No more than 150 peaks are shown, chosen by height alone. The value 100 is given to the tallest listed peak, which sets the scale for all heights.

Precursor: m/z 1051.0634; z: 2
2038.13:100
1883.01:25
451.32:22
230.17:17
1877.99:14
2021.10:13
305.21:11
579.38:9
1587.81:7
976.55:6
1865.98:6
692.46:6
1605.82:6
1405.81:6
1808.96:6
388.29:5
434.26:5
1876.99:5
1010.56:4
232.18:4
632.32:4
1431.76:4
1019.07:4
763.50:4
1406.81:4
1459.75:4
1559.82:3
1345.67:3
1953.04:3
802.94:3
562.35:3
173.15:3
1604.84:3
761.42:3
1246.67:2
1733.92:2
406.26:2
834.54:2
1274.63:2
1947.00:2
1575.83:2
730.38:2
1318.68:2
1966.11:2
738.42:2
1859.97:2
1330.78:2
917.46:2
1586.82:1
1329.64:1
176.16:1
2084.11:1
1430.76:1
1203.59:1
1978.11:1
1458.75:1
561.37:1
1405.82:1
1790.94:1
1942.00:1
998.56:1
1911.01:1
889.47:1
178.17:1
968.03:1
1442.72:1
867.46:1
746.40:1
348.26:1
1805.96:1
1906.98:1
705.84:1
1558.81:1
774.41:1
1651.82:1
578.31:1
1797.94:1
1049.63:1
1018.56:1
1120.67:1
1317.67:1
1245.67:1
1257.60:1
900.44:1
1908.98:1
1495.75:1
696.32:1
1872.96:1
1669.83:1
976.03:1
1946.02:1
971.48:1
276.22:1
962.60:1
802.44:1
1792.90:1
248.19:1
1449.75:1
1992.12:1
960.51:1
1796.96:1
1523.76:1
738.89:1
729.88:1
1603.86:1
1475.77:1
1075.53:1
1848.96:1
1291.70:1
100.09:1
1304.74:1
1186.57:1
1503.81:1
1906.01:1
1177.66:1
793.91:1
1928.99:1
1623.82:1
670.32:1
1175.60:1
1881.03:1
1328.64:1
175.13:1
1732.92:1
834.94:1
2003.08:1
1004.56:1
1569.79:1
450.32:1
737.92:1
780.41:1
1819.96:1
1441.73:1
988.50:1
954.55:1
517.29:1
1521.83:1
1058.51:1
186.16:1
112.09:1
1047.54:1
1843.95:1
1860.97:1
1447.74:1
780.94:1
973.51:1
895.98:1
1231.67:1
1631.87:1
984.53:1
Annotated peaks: 112.09 immonium R-NH3, 305.21 whole tag, 406.26 a1+, 434.26 b1+, 451.32 y1+, 517.29 b2-CH4SO+, 561.37 y2-H2O+, 562.35 y2-NH3+, 579.38 y2+, 632.32 b3-CH4SO+, 692.46 y3+, 696.32 b3+, 763.50 y4+, 834.54 y5+, 917.46 b5-CH4SO+, 962.60 y6+, 988.50 b6-CH4SO+, 1019.07 precursor-CH4SO++, 1075.53 b7-CH4SO+, 1120.67 y8+, 1203.59 b8-CH4SO+, 1274.63 b9-CH4SO+, 1345.67 b10-CH4SO+, 1405.81 y10+, 1406.81 y10+ isotope, 1458.75 b11-CH4SO+, 1503.81 y11-NH3+, 1586.82 b12-CH4SO+, 1603.86 y12-CH4SO+
Proposed peptide: [+304.2071]-EM[+15.9949]DREASQAALQK[+304.2071] [99%]
Modifications: a TMTpro tag on the N-terminus, oxidation on M2 and a TMTpro tag on K13
Elemental formula: C75[13C]14H151N21[15N]4O30S
Theoretical neutral mass: 2100.1130 Da
Mass error: -0.4 ppm
Bond coverage: 9 of 12
Source protein: Cocaine esterase (CES2, O00748)
Position in protein: 362-374
Organism: Homo sapiens
Residues the ladder does not order: M2-D3, R4-E5, A6-S7

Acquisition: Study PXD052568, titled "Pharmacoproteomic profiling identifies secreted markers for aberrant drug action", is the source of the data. The origin of the sample is Homo sapiens. Sample details: strain: HepaRG. enzyme=trypsin.